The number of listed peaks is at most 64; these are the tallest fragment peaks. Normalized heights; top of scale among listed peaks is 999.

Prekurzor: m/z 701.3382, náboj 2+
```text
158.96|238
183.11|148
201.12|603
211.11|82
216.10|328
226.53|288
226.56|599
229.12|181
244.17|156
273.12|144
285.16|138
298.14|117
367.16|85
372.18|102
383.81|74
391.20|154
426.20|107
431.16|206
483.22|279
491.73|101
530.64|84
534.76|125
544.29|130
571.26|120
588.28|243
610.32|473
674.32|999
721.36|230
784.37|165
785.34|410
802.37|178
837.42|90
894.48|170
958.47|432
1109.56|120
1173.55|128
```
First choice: EVSQGVQPGEM[Oxidation]PK
Conf.: 99%
Other possibilities: none
Modified residues: oxidation on M11 | Chemical formula: C58H96N16O22S | Calculated monoisotopic mass: 1400.6606 Da | Explained intensity: 69% | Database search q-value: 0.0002 | From protein: T6SS Phospholipase effector Tle1-like catalytic domain-containing protein (FOMPIDRAFT_1022395, S8FQ71) | Precursor neutral mass: 1400.662 Da
Peak annotations:
```text
158.96|238 = unassigned
183.11|148 = unassigned
201.12|603 = a2
211.11|82 = b2-H2O
216.10|328 = internal SQ
226.53|288 = unassigned
226.56|599 = unassigned
229.12|181 = b2
244.17|156 = y2
273.12|144 = internal SQG
285.16|138 = internal QGV
298.14|117 = b3-H2O
367.16|85 = unassigned
372.18|102 = unassigned
383.81|74 = unassigned
391.20|154 = y3
426.20|107 = b4-H2O
431.16|206 = internal PGEM[Oxidation]
483.22|279 = b5-H2O
491.73|101 = unassigned
530.64|84 = unassigned
534.76|125 = y10-H2O²⁺
544.29|130 = unassigned
571.26|120 = unassigned
588.28|243 = unassigned
610.32|473 = y6-CH4SO
674.32|999 = y6
721.36|230 = unassigned
784.37|165 = y7-H2O
785.34|410 = y7-NH3
802.37|178 = y7
837.42|90 = unassigned
894.48|170 = y9-CH4SO
958.47|432 = y9
1109.56|120 = y11-CH4SO
1173.55|128 = y11
```

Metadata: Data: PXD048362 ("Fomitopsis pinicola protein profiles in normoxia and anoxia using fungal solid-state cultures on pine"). The sample was sourced from Fomitopsis pinicola. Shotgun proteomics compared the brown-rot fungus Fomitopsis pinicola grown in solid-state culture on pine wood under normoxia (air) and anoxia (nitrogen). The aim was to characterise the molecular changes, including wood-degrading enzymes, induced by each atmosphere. Cleavage enzyme: trypsin. MS instrument: Orbitrap Exploris 480.